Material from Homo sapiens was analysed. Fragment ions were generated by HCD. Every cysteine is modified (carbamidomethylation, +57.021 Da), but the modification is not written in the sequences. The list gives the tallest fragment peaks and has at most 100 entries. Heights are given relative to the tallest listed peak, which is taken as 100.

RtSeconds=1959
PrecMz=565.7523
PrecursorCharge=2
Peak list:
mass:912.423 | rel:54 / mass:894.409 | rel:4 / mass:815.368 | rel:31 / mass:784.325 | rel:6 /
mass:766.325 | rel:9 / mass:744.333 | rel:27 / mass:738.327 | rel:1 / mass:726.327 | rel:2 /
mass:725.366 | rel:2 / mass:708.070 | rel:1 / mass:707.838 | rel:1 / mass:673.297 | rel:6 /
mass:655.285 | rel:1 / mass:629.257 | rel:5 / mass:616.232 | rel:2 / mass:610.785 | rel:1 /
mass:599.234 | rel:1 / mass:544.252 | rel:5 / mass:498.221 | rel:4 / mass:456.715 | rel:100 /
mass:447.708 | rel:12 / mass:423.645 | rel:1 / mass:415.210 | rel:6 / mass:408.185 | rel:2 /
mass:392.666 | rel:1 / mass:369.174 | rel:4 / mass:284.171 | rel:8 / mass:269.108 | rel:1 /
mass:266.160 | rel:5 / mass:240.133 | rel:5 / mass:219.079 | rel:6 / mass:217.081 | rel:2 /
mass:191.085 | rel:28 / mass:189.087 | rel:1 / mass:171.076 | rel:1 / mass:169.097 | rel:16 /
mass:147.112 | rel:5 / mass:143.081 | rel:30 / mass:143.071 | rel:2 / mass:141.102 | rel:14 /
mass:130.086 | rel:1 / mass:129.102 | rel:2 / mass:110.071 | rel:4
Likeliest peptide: SMPAAEEMHK
Match confidence: 99%
Monoisotopic mass: 1129.4896 Da; Precursor mass error: +0.4 ppm; Explained intensity: 92%; Protein: Protein ITPRID2 (ITPRID2, P28290); Residues: 1203-1212; Taxon: Homo sapiens
Identified fragments: [(110.071, "immonium H"), (129.102, "y1-H2O"), (130.086, "y1-NH3"), (141.102, "PA-CO internal"), (143.081, "AA internal"), (147.112, "y1"), (169.097, "PA internal"), (191.085, "a2"), (219.079, "b2"), (240.133, "PAA internal"), (266.160, "y2-H2O"), (269.108, "MH internal"), (284.171, "y2"), (369.174, "PAAE internal"), (408.185, "y7²⁺"), (415.210, "y3"), (447.708, "y8-H2O²⁺"), (456.715, "y8²⁺"), (498.221, "PAAEE internal"), (544.252, "y4"), (629.257, "PAAEEM internal"), (655.285, "y5-H2O"), (673.297, "y5"), (726.327, "y6-H2O"), (744.333, "y6"), (815.368, "y7"), (894.409, "y8-H2O"), (912.423, "y8")]